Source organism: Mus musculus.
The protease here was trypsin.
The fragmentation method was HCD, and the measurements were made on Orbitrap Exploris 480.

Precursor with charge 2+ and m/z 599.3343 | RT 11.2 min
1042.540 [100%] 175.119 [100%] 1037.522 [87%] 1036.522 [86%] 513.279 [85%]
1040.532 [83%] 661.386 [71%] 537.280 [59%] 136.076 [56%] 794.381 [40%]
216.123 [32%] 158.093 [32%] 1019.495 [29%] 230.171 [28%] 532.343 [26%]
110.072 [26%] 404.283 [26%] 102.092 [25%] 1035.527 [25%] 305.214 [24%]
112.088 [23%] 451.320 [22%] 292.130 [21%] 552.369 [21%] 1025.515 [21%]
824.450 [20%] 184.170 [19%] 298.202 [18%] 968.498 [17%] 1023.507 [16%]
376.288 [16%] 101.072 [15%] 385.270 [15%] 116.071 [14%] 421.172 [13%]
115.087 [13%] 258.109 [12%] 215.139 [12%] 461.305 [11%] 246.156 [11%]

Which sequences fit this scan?
#1 (+304.21)-VGAEYQAR (0.99)

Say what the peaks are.
175.119 is y1+, 246.156 is y2+, 537.280 is y4+, 794.381 is y7+, 404.283 is b1+, 461.305 is b2+, 532.343 is b3+, 661.386 is b4+, 824.450 is b5+, 158.093 is y1-NH3+, 376.288 is a1+, 258.109 is int. GAE, 421.172 is int. EYQ, 101.072 is imm. Q, 112.088 is imm. R-NH3, 136.076 is imm. Y, 305.214 is tag ion

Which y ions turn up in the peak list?
y1, y2, y4 and y7.

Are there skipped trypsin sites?
The peptide contains none.

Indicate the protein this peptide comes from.
REST corepressor 3 (Rcor3, Q6PGA0), residues 59 to 66.

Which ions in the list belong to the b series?
b1, b2, b3, b4 and b5.